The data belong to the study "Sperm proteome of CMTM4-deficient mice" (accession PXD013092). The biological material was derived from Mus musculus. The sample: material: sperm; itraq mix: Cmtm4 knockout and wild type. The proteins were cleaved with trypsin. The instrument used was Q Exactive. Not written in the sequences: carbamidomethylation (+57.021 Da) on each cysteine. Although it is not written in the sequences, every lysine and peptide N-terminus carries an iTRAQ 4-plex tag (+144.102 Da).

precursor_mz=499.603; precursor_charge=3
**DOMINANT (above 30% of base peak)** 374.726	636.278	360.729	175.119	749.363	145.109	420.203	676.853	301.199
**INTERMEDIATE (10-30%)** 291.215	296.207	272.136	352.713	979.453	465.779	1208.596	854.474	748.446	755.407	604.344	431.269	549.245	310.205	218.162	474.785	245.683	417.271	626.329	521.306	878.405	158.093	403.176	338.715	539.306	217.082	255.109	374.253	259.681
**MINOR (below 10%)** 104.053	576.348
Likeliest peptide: TKTEISEMNR, probability 99%
Mods: only the fixed ones | Calculated mass: 1495.7908 Da | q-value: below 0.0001 | From protein: Keratin, type II cytoskeletal 8 (Krt8, P11679) | Precursor neutral mass: 1495.787 Da
Identified fragments: 374.73 [b4²⁺], 636.28 [y5], 175.12 [y1], 749.36 [y6], 145.11 [intact tag], 420.20 [y3], 301.20 [b3-H2O²⁺], 272.14 [y2-NH3], 979.45 [y8], 465.78 [b6-H2O²⁺], 748.45 [b4], 431.27 [b5²⁺], 549.25 [y4], 310.21 [b3²⁺], 218.16 [a1], 474.79 [b6²⁺], 626.33 [y9²⁺], 878.41 [y7], 158.09 [y1-NH3], 403.18 [y3-NH3], 539.31 [b7²⁺], 217.08 [internal SE], 374.25 [internal KT], 259.68 [b2²⁺], 104.05 [M immonium]